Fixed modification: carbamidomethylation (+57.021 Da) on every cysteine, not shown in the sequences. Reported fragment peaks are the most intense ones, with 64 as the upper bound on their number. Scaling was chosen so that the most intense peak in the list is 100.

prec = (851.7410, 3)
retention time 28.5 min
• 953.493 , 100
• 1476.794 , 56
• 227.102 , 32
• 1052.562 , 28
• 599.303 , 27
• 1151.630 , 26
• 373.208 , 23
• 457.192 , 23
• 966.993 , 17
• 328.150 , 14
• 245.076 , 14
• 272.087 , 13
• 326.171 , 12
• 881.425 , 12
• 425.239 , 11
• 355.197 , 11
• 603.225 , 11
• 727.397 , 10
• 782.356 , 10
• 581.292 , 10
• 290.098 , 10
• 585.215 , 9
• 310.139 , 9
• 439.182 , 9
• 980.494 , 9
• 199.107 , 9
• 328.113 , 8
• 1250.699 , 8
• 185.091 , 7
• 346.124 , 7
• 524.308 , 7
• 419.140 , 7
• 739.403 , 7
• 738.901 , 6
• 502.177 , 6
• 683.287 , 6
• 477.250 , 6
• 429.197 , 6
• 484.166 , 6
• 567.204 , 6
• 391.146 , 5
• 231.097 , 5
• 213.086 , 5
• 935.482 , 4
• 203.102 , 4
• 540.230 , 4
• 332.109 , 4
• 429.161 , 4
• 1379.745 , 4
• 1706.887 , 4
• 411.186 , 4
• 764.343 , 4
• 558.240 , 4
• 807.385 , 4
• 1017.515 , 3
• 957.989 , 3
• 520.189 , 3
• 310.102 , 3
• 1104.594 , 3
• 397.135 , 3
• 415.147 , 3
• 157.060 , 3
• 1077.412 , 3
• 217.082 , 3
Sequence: SSDETTPETEPEVVVPEKPEPEK, probability 99%
Precursor mass error: -0.2 ppm
Bond coverage: 14 of 22
Species: Flavobacterium johnsoniae
Order taken from the database: S1-D3, P7-E8, T9-E10, P16-E17, P19-E20, P21-K23
Ion assignments:
  157.06 b2-H2O
  185.09 internal-TT-H2O
  199.11 internal-TP
  203.10 internal-TT
  213.09 internal-ET-H2O
  217.08 internal-DE-CO
  227.10 internal-PE
  231.10 internal-ET
  245.08 internal-DE
  272.09 b3-H2O
  290.10 b3
  310.14 internal-TPE-H2O
  326.17 internal-PEV
  328.11 internal-DET-H2O
  328.15 internal-TPE
  332.11 internal-SDE
  346.12 internal-DET
  355.20 y3-H2O
  373.21 y3
  391.15 a4
  419.14 b4
  425.24 internal-PEVV
  429.20 internal-ETTP
  457.19 internal-PETE
  477.25 y8++
  502.18 b5-H2O
  520.19 b5
  524.31 internal-PEVVV
  581.29 y5-H2O
  599.30 y5
  603.23 b6-H2O
  683.29 internal-PETEPE
  727.40 y6
  738.90 y13++
  739.40 y13++ 13C
  935.48 y8-H2O
  953.49 y8
  957.99 y17-H2O++
  966.99 y17++
  1017.52 y18++
  1052.56 y9
  1077.41 b10
  1151.63 y10
  1250.70 y11
  1379.75 y12
  1476.79 y13
  1706.89 y15

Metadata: Organism of origin: Flavobacterium johnsoniae UW101. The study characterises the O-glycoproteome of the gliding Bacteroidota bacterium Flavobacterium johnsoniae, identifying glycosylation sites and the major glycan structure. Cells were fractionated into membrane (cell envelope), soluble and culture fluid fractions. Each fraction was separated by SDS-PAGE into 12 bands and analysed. Sample details: strain: UW101; extract: SDS-PAGE gel bands, trypsin digest. Digested with trypsin. MS used: Orbitrap Fusion Lumos.